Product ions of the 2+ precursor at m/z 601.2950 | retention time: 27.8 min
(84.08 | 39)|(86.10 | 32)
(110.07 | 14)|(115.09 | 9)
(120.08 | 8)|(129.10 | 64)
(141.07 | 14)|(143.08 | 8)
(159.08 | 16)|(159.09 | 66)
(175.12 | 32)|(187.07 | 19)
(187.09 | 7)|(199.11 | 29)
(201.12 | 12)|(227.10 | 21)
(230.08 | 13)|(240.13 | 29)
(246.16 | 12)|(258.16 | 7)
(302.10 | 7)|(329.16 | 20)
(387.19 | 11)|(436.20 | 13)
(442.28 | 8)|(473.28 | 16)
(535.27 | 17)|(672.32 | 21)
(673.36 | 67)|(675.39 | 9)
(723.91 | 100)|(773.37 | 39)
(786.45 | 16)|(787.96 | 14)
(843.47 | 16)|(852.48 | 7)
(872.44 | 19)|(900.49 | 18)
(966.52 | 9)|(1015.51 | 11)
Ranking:
- ADDGGLAEQVAR (0.99)
Mods: none
Elemental formula: C48H80N16O20
Error: +1.6 ppm
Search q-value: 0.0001
Species: Myxococcus xanthus
Order taken from the database: A1-D2, A7-E8, Q9-V10
Matched peaks: imm(L/I) 86.10 | a2 159.08 | y1 175.12 | b2 187.07 | internal-DGG 230.08 | y2 246.16 | b3 302.10 | y4 473.28 | y6 673.36 | y7 786.45 | y8 843.47 | y9 900.49 | y10 1015.51

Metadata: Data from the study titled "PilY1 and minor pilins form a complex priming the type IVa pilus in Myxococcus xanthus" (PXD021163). Species: Myxococcus xanthus DK 1622. Digested with trypsin. Analysis was carried out on Q Exactive.